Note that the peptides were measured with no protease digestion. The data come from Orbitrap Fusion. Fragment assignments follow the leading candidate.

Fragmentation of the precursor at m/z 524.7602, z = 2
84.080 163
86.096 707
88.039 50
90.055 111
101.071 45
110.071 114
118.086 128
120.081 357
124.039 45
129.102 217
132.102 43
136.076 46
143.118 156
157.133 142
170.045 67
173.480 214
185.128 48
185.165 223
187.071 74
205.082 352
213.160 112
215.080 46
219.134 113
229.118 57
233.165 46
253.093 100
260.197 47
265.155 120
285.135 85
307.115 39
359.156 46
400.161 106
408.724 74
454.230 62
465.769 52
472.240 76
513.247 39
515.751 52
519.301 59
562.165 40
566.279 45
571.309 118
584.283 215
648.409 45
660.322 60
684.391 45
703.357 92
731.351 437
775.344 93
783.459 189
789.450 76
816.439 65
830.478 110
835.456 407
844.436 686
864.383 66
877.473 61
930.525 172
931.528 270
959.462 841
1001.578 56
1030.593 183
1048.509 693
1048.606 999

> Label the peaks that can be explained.
90.055 is y1; 205.082 is y2; 864.383 is y7; 185.128 is b2; 584.283 is b5; 731.351 is b6; 844.436 is b7; 959.462 is b8; 187.071 is y2-H2O; 157.133 is a2; 703.357 is a6; 816.439 is a7; 515.751 is precursor-H2O++; 1048.509 is precursor; 400.161 is int. FHD; 513.247 is int. LFHD; 86.096 is immonium L/I; 88.039 is immonium D; 110.071 is immonium H; 120.081 is immonium F

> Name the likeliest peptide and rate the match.
  ALFHDFIDA: 0.98
Further peaks fit a co-eluting peptide: VLDDKLVFV (2+, m/z 524.31): 118.086 is y1; 213.160 is b2; 265.155 is y2; 571.309 is b5; 684.391 is b6; 783.459 is b7; 835.456 is y7; 930.525 is b8